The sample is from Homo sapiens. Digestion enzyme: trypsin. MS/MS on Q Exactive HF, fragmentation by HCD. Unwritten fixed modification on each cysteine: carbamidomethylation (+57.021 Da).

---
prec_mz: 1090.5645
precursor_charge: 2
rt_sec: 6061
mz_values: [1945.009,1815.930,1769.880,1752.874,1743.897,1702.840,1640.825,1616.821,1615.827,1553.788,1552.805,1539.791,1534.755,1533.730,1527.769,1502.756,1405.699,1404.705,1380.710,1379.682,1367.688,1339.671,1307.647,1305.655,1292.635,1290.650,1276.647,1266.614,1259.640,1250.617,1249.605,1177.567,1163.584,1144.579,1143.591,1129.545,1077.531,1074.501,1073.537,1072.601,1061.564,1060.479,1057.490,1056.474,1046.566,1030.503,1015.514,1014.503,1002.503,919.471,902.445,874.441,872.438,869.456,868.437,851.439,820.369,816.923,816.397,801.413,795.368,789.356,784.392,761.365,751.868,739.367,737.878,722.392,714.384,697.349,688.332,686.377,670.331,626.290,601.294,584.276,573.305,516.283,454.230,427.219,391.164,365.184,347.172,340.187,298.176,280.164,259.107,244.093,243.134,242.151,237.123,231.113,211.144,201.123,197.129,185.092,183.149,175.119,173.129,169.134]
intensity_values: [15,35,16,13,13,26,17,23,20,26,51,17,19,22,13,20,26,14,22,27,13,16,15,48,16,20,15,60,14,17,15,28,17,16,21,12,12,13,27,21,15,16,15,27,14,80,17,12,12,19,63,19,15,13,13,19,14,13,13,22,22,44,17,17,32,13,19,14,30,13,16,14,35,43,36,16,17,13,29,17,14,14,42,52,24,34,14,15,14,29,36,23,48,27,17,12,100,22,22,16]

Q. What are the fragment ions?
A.
1266.614,y10
347.172,y3-H2O
237.123,y2
1815.930,b15
280.164,b3-H2O
201.123,b2
1379.682,y11
1056.474,y8
1702.840,b14
298.176,b3
173.129,a2
801.413,b7
1250.617,y10-NH3 13C
784.392,b7-NH3
1640.825,y13
1539.791,b13
1769.880,y14
1249.605,y10-NH3
365.184,y3

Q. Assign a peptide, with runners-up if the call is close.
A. LSPIENFLPLHYDYLQFA
Confidence: confident, 99%

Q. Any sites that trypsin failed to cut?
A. None present.